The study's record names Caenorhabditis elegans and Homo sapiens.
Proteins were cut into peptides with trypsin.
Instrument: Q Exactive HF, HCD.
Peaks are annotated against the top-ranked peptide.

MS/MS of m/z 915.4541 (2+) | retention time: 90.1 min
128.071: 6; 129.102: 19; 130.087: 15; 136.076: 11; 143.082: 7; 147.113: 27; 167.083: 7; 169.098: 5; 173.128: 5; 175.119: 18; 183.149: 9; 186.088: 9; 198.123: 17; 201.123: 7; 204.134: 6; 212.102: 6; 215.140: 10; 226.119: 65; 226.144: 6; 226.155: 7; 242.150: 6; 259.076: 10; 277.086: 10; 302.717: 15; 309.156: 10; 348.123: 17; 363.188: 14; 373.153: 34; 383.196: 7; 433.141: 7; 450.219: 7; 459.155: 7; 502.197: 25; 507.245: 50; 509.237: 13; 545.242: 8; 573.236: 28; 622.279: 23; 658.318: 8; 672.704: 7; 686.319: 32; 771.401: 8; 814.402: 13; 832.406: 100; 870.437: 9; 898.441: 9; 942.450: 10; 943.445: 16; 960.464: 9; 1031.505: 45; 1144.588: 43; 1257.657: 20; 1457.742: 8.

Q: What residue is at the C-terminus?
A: Lysine, K.

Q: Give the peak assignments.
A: y8+ 832.41 | b2+ 226.12 | y5+ 507.25 | y10+ 1031.51 | y11+ 1144.59 | b3+ 373.15 | b6+ 686.32 | b5+ 573.24 | y1+ 147.11 | b4+ 502.20 | y12+ 1257.66 | y1-H2O+ 129.10 | a2+ 198.12 | int(M(+15.99)EA) 348.12 | y9-NH3+ 943.45 | y1-NH3+ 130.09 | y3+ 363.19 | b5-CH4SO+ 509.24 | y8-H2O+ 814.40 | b3-CH4SO+ 309.16 | int(M(+15.99)E-H2O) 259.08 | int(M(+15.99)E) 277.09 | y9-H2O+ 942.45 | y9+ 960.46 | b8+ 870.44 | y14+ 1457.74 | a5+ 545.24 | int(PIDG) 383.20 | y4+ 450.22

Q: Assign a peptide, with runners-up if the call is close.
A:
- PQM(+15.99)EALLAQPIDGSSEK | 0.99

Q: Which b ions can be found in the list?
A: b2, b3, b4, b5, b6 and b8.

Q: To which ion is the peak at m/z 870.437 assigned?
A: Ion: b8+. m/z: 870.437. Corresponds to the first 8 residues (PQMEALLA), charge 1+.

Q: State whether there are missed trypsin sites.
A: None.

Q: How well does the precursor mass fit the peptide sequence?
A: Compared with the calculated m/z (915.4511), the error amounts to +3.3 ppm.